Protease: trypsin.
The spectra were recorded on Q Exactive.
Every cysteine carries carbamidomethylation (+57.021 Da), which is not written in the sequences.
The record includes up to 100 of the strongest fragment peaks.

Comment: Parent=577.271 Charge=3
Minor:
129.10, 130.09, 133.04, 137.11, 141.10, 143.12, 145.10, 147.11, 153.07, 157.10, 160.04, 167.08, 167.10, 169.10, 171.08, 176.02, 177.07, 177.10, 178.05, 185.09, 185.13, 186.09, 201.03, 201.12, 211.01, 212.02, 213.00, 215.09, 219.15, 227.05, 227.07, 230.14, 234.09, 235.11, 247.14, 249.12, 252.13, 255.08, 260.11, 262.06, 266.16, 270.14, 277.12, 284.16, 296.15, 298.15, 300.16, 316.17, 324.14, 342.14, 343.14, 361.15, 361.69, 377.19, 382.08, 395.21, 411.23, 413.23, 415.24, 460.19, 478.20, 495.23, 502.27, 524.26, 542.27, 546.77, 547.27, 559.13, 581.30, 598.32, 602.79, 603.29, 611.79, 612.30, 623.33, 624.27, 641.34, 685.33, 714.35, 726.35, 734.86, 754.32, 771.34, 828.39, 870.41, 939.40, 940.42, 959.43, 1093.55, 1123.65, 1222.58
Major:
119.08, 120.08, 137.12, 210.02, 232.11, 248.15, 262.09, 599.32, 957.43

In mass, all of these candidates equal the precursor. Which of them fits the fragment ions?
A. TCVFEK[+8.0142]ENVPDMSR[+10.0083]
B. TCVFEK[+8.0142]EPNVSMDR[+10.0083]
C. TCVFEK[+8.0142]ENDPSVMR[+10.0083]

Answer: C, TCVFEK[+8.0142]ENDPSVMR[+10.0083].

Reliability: 99%
Ions assigned: [(185.13, "y_1"), (316.17, "y_2"), (415.24, "y_3"), (502.27, "y_4"), (599.32, "y_5"), (300.16, "y_5^2+"), (714.35, "y_6"), (828.39, "y_7"), (957.43, "y_8"), (1093.55, "y_9"), (547.27, "y_9^2+"), (1222.58, "y_10"), (685.33, "y_11^2+"), (734.86, "y_12^2+"), (262.09, "b_2"), (361.15, "b_3"), (602.79, "y_10-H2O^2+"), (726.35, "y_12-NH3^2+"), (343.14, "b_3-H2O"), (234.09, "a_2"), (157.10, "internal PS-CO"), (167.08, "internal PS-H2O"), (185.09, "internal PS"), (219.15, "internal VF-CO"), (232.11, "internal CV-CO"), (247.14, "internal VF"), (248.15, "internal EK[+8.0142]-H2O"), (249.12, "internal FE-CO"), (260.11, "internal CV"), (266.16, "internal EK[+8.0142]"), (277.12, "internal FE"), (284.16, "internal PSV"), (413.23, "internal FEK[+8.0142]"), (495.23, "internal K[+8.0142]END"), (542.27, "internal FEK[+8.0142]E"), (120.08, "imm F"), (133.04, "imm C(cam)")]